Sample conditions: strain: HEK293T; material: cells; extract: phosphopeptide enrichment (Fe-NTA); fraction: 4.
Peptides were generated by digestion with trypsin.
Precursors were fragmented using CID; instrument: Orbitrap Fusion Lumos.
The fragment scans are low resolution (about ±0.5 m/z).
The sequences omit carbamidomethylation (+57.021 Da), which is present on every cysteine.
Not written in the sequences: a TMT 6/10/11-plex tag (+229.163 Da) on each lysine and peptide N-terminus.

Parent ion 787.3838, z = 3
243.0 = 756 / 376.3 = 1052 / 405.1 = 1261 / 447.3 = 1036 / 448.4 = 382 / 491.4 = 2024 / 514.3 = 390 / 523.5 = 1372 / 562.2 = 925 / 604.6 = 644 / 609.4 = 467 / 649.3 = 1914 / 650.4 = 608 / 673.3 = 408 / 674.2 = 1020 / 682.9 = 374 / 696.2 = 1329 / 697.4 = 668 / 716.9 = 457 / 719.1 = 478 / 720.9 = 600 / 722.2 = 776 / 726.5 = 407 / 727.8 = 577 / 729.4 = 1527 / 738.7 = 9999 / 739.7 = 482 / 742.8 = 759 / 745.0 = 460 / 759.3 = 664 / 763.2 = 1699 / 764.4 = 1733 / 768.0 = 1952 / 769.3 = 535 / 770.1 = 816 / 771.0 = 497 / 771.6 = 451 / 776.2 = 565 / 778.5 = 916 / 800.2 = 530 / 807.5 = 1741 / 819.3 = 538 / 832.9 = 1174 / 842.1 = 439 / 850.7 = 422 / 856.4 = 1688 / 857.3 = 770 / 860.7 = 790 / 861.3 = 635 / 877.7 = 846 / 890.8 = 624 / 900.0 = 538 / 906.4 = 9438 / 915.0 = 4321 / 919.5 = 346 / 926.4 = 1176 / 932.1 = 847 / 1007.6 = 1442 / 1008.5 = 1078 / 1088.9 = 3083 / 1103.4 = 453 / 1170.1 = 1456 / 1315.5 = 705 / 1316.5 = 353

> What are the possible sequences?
{"SSEYPIS[Phospho]QNPEGLSADK": "98%"}

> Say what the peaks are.
y1 376.3, y2 491.4, y3 562.2, y4 649.3, y6 819.3, y8^2 523.5, y11^2 727.8, y13^2 832.9, b4 696.2, b6 906.4, b9 1315.5, b13^2 856.4, b14^2 900.0, b8-98 1103.4, b9-98^2 609.4, b13-98^2 807.5, b14-18^2 890.8, b15-18^2 926.4, y4 M+1 650.4, b4 M+1 697.4, b9 M+1 1316.5

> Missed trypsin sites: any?
No missed cleavages.

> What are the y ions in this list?
y1, y2, y3, y4, y6, y8, y11 and y13.

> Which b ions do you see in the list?
b4, b6, b9, b13 and b14.